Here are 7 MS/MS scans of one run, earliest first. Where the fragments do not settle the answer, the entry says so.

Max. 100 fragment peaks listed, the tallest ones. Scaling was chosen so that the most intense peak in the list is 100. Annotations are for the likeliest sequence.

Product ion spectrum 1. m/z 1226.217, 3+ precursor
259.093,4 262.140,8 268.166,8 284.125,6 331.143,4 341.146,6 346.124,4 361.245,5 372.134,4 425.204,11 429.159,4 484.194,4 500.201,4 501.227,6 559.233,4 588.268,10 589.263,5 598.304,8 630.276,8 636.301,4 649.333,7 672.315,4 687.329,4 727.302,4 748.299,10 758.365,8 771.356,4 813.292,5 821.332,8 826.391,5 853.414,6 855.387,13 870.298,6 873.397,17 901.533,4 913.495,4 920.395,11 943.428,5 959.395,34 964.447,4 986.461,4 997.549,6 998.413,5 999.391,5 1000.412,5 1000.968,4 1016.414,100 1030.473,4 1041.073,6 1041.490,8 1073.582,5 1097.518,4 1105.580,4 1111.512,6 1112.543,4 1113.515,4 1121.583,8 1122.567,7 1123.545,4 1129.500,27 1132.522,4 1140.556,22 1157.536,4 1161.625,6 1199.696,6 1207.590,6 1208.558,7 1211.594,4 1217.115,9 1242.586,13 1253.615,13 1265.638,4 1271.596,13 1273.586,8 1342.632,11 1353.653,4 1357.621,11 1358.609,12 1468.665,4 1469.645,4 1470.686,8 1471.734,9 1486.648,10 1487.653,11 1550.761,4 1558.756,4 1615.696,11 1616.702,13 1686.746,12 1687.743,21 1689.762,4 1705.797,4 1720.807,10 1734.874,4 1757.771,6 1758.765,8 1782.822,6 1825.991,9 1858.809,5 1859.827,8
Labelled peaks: 259.093 -> internal-EE | 262.140 -> y2 | 268.166 -> internal-PAV | 284.125 -> internal-DPA | 331.143 -> internal-MAQ | 346.124 -> internal-SEE | 372.134 -> internal-PNC(+57.02) | 425.204 -> y3 | 429.159 -> internal-GPNC(+57.02) | 500.201 -> y8-17^2+ | 501.227 -> b5 | 588.268 -> y4 | 598.304 -> internal-PAVMAQ | 630.276 -> b6 | 636.301 -> b12^2+ | 748.299 -> y5 | 758.365 -> b7 | 813.292 -> internal-PNC(+57.02)YYD | 855.387 -> b8-18 | 873.397 -> b8 | 959.395 -> y7 | 998.413 -> y8-18 | 999.391 -> y8-17 | 1016.414 -> y8 | 1041.490 -> b10 | 1129.500 -> y9 | 1140.556 -> b11 | 1242.586 -> y10 | 1271.596 -> b12 | 1342.632 -> b13 | 1357.621 -> y11 | 1470.686 -> b14 | 1486.648 -> y12 | 1487.653 -> y12 isotope | 1615.696 -> y13 | 1616.702 -> b30-17^2+ | 1757.771 -> y15 | 1758.765 -> y15 isotope | 1858.809 -> y16 | 1859.827 -> y16 isotope
Likeliest peptide: ADKGEEKDPAVMAQSEETAAEEDLLGPNC(+57.02)YYDK picked at isotope +3, probability 0.98

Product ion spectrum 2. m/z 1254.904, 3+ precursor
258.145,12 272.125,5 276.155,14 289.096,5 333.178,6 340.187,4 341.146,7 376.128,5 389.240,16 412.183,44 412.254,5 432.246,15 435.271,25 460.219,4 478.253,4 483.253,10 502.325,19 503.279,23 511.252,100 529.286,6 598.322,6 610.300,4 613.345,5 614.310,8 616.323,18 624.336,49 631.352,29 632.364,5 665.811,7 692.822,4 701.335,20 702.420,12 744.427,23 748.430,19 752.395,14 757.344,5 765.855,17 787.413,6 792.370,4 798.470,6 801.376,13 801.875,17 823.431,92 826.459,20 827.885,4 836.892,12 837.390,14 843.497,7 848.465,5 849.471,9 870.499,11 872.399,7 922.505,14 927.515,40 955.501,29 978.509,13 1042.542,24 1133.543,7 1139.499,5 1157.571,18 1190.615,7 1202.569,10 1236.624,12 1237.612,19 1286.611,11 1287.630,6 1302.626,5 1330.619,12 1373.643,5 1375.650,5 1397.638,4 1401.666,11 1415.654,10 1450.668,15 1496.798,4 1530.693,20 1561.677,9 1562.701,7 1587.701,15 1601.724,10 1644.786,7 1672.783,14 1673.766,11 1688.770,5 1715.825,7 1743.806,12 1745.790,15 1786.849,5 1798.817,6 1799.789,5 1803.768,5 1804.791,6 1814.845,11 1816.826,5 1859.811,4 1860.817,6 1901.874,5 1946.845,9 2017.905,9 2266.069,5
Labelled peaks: 258.145 -> y2-18 | 272.125 -> internal-AEA | 276.155 -> y2 | 289.096 -> internal-C(+57.02)Q | 340.187 -> internal-PIE | 341.146 -> internal-DGPA | 376.128 -> internal-SC(+57.02)Q | 389.240 -> y3 | 460.219 -> internal-PQFS | 478.253 -> b8^2+ | 502.325 -> y4 | 529.286 -> b4 | 613.345 -> y5-18 | 616.323 -> b5 | 665.811 -> b11^2+ | 692.822 -> b12-17^2+ | 701.335 -> b12^2+ | 757.344 -> b13-17^2+ | 765.855 -> b13^2+ | 792.370 -> b14-18^2+ | 801.376 -> b14^2+ | 801.875 -> b14^2+ isotope | 826.459 -> b7 | 827.885 -> b15-18^2+ | 836.892 -> b15^2+ | 837.390 -> b15^2+ isotope | 870.499 -> y8 | 872.399 -> b16^2+ | 927.515 -> y9 | 955.501 -> b8 | 1042.542 -> b9 | 1157.571 -> y11 | 1202.569 -> b10 | 1286.611 -> y12 | 1302.626 -> a11 | 1330.619 -> b11 | 1397.638 -> y13-18 | 1401.666 -> b12 | 1415.654 -> y13 | 1530.693 -> b13 | 1587.701 -> y15 | 1601.724 -> b14 | 1644.786 -> a15 | 1672.783 -> b15 | 1688.770 -> y16 | 1715.825 -> a16 | 1743.806 -> b16 | 1745.790 -> y17 | 1786.849 -> a17 | 1798.817 -> b35-18^2+ | 1814.845 -> b17 | 1859.811 -> y18 | 1860.817 -> y18 isotope | 1901.874 -> b18 | 1946.845 -> y19 | 2017.905 -> y20
Likeliest peptide: RPQFSPIESC(+57.02)QAEAAAASNGTGDEEDDGPAAELLEK picked at isotope +2, probability 0.95

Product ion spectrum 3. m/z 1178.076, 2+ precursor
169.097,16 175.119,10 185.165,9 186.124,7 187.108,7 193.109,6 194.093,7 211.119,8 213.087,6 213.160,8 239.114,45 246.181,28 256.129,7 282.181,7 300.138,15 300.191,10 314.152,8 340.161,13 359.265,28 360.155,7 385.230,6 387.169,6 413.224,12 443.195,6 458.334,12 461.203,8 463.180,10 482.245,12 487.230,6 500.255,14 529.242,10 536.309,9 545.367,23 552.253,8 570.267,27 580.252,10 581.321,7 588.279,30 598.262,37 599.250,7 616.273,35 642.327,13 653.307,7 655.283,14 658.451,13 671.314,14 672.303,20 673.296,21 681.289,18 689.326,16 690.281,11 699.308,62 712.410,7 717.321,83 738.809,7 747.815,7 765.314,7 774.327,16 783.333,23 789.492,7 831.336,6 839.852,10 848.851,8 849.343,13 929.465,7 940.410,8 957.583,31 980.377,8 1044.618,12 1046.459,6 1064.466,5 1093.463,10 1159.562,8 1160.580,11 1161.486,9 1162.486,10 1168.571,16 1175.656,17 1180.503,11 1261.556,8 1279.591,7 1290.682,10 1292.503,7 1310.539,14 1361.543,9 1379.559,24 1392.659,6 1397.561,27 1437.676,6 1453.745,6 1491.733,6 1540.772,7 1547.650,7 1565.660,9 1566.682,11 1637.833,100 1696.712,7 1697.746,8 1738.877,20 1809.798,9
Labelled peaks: 169.097 -> internal-PA | 185.165 -> internal-VL-28 | 187.108 -> internal-SV | 211.119 -> internal-TH-28 | 213.087 -> b2-18 | 213.160 -> internal-VL | 239.114 -> internal-TH | 246.181 -> y2 | 256.129 -> internal-SPA | 282.181 -> internal-LSV-18 | 300.138 -> internal-PAM | 300.191 -> internal-LSV | 340.161 -> internal-THT | 359.265 -> y3 | 360.155 -> b3-18 | 387.169 -> internal-MSPA | 413.224 -> internal-PAML | 458.334 -> y4 | 461.203 -> b4-18 | 463.180 -> internal-PSYD | 487.230 -> internal-TFTH | 500.255 -> internal-PAMLS | 545.367 -> y5 | 588.279 -> a5 | 598.262 -> b5-18 | 616.273 -> b5 | 658.451 -> y6 | 689.326 -> a6 | 690.281 -> b12-18^2+ | 699.308 -> b6-18 | 717.321 -> b6 | 738.809 -> b13-18^2+ | 747.815 -> b13^2+ | 774.327 -> b14-18^2+ | 783.333 -> b14^2+ | 789.492 -> y7 | 839.852 -> b15-18^2+ | 848.851 -> b15^2+ | 929.465 -> y17-18^2+ | 957.583 -> y9 | 1044.618 -> y10 | 1046.459 -> b9-18 | 1064.466 -> b9 | 1161.486 -> b10-18 | 1162.486 -> b10-18 isotope | 1168.571 -> parent-18^2+ | 1175.656 -> y11 | 1290.682 -> y12 | 1310.539 -> b11 | 1379.559 -> b12-18 | 1397.561 -> b12 | 1453.745 -> y13 | 1540.772 -> y14 | 1547.650 -> b14-18 | 1565.660 -> b14 | 1637.833 -> y15 | 1696.712 -> b15 | 1738.877 -> y16 | 1809.798 -> b16
Likeliest peptide: ETFTHTPSYDMSPAMLSVLVK picked at isotope +1, probability 0.99

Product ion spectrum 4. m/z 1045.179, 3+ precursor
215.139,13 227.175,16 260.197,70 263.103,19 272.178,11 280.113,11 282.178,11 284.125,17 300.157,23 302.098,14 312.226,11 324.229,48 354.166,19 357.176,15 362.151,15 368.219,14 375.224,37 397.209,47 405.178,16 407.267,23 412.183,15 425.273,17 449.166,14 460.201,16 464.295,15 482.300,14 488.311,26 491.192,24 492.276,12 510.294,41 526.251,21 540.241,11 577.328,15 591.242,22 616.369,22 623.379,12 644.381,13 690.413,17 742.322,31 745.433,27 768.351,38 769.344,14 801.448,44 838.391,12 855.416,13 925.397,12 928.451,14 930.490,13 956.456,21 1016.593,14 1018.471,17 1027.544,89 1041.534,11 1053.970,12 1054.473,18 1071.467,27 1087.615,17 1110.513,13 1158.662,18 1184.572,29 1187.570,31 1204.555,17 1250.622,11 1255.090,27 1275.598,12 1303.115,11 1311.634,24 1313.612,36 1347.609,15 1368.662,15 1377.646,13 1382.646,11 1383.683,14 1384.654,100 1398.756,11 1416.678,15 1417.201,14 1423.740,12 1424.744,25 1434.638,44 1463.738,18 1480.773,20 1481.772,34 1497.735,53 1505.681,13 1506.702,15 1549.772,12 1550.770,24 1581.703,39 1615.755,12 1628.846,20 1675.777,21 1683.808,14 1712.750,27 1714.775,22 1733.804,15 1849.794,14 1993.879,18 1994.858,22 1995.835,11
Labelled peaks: 260.197 -> y2 | 284.125 -> internal-PEG | 300.157 -> b3 | 324.229 -> internal-LPL | 357.176 -> internal-QLD | 375.224 -> y3 | 397.209 -> b4 | 412.183 -> internal-PEGQ | 425.273 -> internal-PLLT | 482.300 -> a5 | 488.311 -> y4 | 492.276 -> b5-18 | 510.294 -> b5 | 540.241 -> internal-PEGQQ | 616.369 -> y5 | 623.379 -> b6 | 801.448 -> y7 | 925.397 -> y15^2+ | 930.490 -> y8 | 1027.544 -> y9 | 1053.970 -> y18^2+ | 1054.473 -> y18^2+ isotope | 1110.513 -> y19^2+ | 1187.570 -> y10 | 1204.555 -> y21^2+ | 1255.090 -> y22^2+ | 1303.115 -> y23-17^2+ | 1311.634 -> y23^2+ | 1313.612 -> b24-18^2+ | 1347.609 -> y11 | 1416.678 -> y25^2+ | 1434.638 -> y12 | 1581.703 -> y13 | 1712.750 -> y14 | 1849.794 -> y15 | 1993.879 -> y17
Likeliest peptide: ADLPLLTSTLLGSHMFSC(+57.02)C(+57.02)PEGQQLDIK picked at isotope +2, probability 0.99

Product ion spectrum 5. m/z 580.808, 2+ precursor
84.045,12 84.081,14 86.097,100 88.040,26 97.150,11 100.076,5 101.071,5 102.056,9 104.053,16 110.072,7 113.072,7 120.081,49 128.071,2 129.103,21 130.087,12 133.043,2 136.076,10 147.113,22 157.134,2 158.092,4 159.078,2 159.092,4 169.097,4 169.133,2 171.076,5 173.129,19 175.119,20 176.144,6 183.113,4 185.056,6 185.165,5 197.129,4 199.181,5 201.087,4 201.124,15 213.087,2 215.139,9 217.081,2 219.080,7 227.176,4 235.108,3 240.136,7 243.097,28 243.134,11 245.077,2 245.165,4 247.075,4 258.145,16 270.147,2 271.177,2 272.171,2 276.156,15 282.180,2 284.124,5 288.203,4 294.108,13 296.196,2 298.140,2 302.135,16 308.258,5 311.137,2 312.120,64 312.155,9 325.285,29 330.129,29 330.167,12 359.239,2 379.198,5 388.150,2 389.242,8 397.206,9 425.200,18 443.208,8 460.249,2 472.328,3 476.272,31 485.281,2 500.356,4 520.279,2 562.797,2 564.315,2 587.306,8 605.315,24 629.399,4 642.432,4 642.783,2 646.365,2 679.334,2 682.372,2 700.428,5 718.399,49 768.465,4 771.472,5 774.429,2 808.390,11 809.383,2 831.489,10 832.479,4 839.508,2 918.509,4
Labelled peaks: 84.045 -> immonium E-18 | 84.081 -> immonium K-17 | 86.097 -> immonium L/I | 88.040 -> immonium D | 100.076 -> a1 | 102.056 -> immonium E | 128.071 -> b1 | 129.103 -> y1-18 | 130.087 -> y1-17 | 147.113 -> y1 | 173.129 -> internal-SL-28 | 183.113 -> internal-SL-18 | 199.181 -> internal-LL-28 | 201.124 -> internal-SL | 215.139 -> internal-LE-28 | 217.081 -> internal-ES | 227.176 -> internal-LL | 243.097 -> b2 | 243.134 -> internal-LE | 258.145 -> y2-18 | 276.156 -> y2 | 302.135 -> a3 | 312.120 -> b3-18 | 312.155 -> internal-LES-18 | 330.129 -> b3 | 330.167 -> internal-LES | 389.242 -> y3 | 425.200 -> b4-18 | 476.272 -> y4 | 587.306 -> y5-18 | 605.315 -> y5 | 718.399 -> y6 | 831.489 -> y7 | 918.509 -> y8
Likeliest peptide: (+27.99)-VDSLLESLEK, probability 0.90

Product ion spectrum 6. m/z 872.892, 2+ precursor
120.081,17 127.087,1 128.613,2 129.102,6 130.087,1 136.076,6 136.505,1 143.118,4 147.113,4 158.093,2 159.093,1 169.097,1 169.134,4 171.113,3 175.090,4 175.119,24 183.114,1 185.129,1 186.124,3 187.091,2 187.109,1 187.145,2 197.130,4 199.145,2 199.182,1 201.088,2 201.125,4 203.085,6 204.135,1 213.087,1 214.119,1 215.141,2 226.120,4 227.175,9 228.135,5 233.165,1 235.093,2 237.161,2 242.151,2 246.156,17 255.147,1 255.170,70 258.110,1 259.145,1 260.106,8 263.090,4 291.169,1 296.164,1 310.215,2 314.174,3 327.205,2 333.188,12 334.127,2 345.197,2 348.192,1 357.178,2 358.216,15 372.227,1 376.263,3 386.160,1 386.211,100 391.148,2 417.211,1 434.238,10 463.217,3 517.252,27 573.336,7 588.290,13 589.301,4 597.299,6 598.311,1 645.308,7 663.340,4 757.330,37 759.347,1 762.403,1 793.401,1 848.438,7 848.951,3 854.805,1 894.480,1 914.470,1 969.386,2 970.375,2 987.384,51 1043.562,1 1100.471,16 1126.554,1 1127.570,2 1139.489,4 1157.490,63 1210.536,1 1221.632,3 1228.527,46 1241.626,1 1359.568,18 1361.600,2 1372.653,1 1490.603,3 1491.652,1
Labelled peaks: 136.076 -> immonium Y | 143.118 -> internal-GI-28 | 158.093 -> y1-17 | 171.113 -> internal-GI | 175.090 -> internal-MA-28 | 175.119 -> y1 | 203.085 -> internal-MA | 227.175 -> a2 | 235.093 -> internal-MM-28 | 237.161 -> b2-18 | 242.151 -> internal-AGI | 246.156 -> y2 | 255.170 -> b2 | 260.106 -> internal-MAG | 263.090 -> internal-MM | 333.188 -> y3 | 334.127 -> internal-MMA | 357.178 -> internal-AGID | 358.216 -> a3 | 386.211 -> b3 | 391.148 -> internal-MMAG | 417.211 -> y4-17 | 434.238 -> y4 | 517.252 -> b4 | 588.290 -> b5 | 597.299 -> y5 | 645.308 -> b6 | 757.330 -> y6 | 987.384 -> y8 | 1100.471 -> y9 | 1139.489 -> y10-18 | 1157.490 -> y10 | 1228.527 -> y11 | 1359.568 -> y12 | 1490.603 -> y13
Likeliest peptide: (+27.99)-LLMMAGIDDC(+57.02)YTSAR, probability 0.90

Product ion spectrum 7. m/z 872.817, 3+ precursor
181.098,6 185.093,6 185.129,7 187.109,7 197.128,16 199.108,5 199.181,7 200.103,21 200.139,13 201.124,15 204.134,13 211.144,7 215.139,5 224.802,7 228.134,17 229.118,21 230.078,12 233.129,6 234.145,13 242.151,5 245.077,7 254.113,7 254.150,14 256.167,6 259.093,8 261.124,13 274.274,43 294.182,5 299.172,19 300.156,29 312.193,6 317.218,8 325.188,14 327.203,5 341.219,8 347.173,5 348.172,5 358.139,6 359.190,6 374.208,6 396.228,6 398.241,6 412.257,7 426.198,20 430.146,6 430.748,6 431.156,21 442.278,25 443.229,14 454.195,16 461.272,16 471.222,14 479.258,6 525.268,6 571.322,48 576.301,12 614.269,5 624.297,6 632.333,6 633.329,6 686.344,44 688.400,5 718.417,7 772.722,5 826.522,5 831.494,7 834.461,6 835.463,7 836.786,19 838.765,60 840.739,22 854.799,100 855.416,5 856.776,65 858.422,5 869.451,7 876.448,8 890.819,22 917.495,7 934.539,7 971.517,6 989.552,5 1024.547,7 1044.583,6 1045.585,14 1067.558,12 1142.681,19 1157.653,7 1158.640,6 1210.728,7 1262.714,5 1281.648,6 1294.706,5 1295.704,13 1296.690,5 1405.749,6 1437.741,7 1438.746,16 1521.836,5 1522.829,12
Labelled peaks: 234.145 -> y2 | 358.139 -> b4 | 443.229 -> a5 | 454.195 -> b5-17 | 461.272 -> y5 | 471.222 -> b5 | 576.301 -> y6 | 624.297 -> b7-17 | 917.495 -> y9 | 1158.640 -> y11 | 1295.704 -> y12 | 1405.749 -> y13-18 | 1522.829 -> y14
Likeliest peptide: GADNLVAINLIVQHIQDILN(+0.98)GGLSK, probability 0.80; or GADNLVAIN(+0.98)LIVQHIQDILNGGLSK, probability 0.05
The site of the modification is ambiguous.

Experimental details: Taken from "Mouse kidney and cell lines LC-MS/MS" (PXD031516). The origin of the sample is Mus musculus. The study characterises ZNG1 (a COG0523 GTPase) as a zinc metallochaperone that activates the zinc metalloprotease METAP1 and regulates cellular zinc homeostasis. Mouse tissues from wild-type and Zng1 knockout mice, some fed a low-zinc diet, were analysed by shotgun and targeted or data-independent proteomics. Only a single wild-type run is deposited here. Conditions of this sample: genotype: wild type. Proteolytic enzyme: trypsin. Frag. method: HCD.